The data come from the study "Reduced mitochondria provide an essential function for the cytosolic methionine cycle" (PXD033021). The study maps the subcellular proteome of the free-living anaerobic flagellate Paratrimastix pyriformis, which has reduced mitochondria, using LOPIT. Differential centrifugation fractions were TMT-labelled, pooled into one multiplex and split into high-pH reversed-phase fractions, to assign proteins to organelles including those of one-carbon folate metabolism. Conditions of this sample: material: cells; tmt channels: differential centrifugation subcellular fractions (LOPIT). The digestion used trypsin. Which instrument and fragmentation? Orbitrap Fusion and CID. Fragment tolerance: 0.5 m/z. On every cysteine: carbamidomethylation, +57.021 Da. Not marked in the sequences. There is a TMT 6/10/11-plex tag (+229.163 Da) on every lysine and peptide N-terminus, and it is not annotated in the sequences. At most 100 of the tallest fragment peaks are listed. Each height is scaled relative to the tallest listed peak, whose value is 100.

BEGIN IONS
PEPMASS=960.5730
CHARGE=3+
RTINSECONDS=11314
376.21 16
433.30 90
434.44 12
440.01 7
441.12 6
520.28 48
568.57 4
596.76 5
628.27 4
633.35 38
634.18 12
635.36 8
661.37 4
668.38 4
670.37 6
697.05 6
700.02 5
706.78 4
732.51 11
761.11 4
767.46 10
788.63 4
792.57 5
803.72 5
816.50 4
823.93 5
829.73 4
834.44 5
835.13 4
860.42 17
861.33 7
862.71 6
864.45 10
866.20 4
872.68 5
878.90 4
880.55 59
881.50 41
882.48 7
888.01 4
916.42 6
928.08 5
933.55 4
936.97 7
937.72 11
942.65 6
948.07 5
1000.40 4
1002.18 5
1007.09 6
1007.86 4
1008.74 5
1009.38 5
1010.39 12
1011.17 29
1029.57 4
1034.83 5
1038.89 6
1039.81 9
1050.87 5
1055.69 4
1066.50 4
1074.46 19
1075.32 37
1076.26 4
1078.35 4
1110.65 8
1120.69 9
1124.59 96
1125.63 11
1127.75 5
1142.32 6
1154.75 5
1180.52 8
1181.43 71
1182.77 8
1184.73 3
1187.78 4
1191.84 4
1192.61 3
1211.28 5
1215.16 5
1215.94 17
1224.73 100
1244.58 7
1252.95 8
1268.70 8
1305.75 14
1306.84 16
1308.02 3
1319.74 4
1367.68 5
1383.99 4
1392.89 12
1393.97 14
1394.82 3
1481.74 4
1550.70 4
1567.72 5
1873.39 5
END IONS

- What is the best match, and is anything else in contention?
  PLLDVLPSQLSPAQALFGAVISGK
How sure: 0.99

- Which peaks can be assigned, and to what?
  * 376.21 = y1
* 433.30 = y2
* 520.28 = y3
* 633.35 = y4
* 732.51 = y5
* 860.42 = y7
* 1120.69 = y9
* 1191.84 = y10
* 1319.74 = y11
* 668.38 = b4
* 767.46 = b5
* 1305.75 = b10
* 1392.89 = b11
* 1010.39 = b17 2+
* 1074.46 = b19 2+
* 1124.59 = b20 2+
* 1252.95 = b23 2+
* 1215.16 = b22-H2O 2+
* 880.55 = b6 or b15 2+
* 1268.70 = y23-NH3 2+ or y23-H2O 2+
* 434.44 = y2 isotope
* 634.18 = y4 isotope
* 861.33 = y7 isotope

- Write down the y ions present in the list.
  y1, y2, y3, y4, y5, y7, y9, y10 and y11.

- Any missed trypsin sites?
  No site was missed.

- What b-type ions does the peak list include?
  b4, b5, b10, b11, b17, b19, b20 and b23.